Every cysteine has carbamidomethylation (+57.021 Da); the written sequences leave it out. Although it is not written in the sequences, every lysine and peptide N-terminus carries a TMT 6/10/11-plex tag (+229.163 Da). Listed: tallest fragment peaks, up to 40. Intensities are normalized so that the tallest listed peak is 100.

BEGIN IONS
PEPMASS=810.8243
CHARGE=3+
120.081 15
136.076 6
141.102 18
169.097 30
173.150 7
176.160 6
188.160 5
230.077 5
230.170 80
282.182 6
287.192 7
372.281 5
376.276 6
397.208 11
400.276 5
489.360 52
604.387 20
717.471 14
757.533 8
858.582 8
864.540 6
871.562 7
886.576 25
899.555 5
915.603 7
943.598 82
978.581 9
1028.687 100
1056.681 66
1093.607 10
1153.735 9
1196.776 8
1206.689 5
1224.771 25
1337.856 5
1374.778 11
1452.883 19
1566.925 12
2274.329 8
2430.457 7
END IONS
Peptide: GLKEGIPALDNFLDKL - 0.99
Modified residues: only the fixed ones; Formula: C104[13C]12H191N22[15N]3O30; Calculated mass: 2429.4502 Da; Backbone bonds with an ion: 14 of 15; Protein: Elongation factor 2 (EEF2, P13639); Residues: 843-858; Stretches of unproven order: K15-L16
Peak assignments:
120.081 → imm. F
141.102 → internal-PA-CO
169.097 → internal-PA
230.077 → internal-DN
230.170 → tag ion
282.182 → internal-IPA
287.192 → b(1)
372.281 → a(2)
397.208 → internal-EGIP
400.276 → b(2)
489.360 → y(2)
604.387 → y(3)
717.471 → y(4)
757.533 → b(3)
858.582 → a(4)
864.540 → y(5)
886.576 → b(4)
915.603 → a(5)
943.598 → b(5)
978.581 → y(6)
1028.687 → a(6)
1056.681 → b(6)
1093.607 → y(7)
1153.735 → b(7)
1196.776 → a(8)
1206.689 → y(8)
1224.771 → b(8)
1337.856 → b(9)
1374.778 → y(10)
1452.883 → b(10)
1566.925 → b(11)
2430.457 → precursor

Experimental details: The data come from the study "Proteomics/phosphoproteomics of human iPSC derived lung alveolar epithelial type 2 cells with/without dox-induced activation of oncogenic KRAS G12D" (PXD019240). Species: Homo sapiens. Digestion protease: trypsin. MS instrument: Q Exactive HF-X. Note that fragments of known charge are reported as if singly charged.